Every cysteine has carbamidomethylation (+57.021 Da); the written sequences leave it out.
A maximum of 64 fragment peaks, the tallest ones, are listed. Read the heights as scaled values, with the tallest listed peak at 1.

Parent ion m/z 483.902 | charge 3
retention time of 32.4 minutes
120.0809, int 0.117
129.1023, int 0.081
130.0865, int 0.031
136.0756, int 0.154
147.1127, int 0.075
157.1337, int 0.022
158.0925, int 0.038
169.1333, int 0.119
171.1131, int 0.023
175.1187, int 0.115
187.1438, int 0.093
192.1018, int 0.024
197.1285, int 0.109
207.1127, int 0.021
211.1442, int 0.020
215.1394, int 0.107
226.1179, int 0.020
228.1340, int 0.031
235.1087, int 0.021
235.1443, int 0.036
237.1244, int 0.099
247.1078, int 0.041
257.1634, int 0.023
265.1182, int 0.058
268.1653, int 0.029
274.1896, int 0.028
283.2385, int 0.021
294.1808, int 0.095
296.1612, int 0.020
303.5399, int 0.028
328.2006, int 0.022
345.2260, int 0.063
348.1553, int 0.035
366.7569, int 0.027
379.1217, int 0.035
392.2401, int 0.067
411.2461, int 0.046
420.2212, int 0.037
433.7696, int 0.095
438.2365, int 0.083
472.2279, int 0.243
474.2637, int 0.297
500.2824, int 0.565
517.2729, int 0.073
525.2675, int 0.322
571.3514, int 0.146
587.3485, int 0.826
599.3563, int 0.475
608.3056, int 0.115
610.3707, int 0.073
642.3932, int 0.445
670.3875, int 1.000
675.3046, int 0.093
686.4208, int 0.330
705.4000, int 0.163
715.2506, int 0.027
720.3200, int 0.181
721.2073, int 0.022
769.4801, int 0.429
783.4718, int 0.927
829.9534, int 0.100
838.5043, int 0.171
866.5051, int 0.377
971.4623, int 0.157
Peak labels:
- 147.1127: y1 +K
- 294.1808: y2 +F
- 438.2365: y4 +GS
- 525.2675: y5 +S
- 971.4623: y9
- 215.1394: b2 +LT
- 129.1023: y1-H2O
- 130.0865: y1-NH3
- 420.2212: y4-H2O
- 608.3056: y6-CH4SO
- 197.1285: b2-H2O
- 187.1438: a2
- 120.0809: Imm-F
- 136.0756: Imm-Y
Rank 1: LTYTLDAM[Oxidation]SGSFK
Conf.: fairly high, 90%
Chemical formula: C64H100N14O22S
Matched intensity: 16%
Bonds covered: 6 of 12
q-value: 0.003
Stretches of unproven order: L1-T2, Y3-T4, L5-M8, G10-S11

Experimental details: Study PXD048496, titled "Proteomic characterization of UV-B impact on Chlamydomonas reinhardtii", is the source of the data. This one is from Chlamydomonas reinhardtii. The study examines how UV-B exposure changes the proteome of the green alga Chlamydomonas reinhardtii, with attention to photoprotection and light-harvesting complex proteins. Cells were exposed to UV-B or kept under a UV-B-blocking filter, both under dim white light, for 16 h, in three biological replicates each. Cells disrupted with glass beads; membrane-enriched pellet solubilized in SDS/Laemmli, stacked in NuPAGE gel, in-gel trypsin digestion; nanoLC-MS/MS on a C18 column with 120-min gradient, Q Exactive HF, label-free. The sample: material: cells, membrane-enriched pellet; treatment: UV-B; time: 16 h; medium: High Salt Medium. Protease used: trypsin. MS used: Q Exactive HF.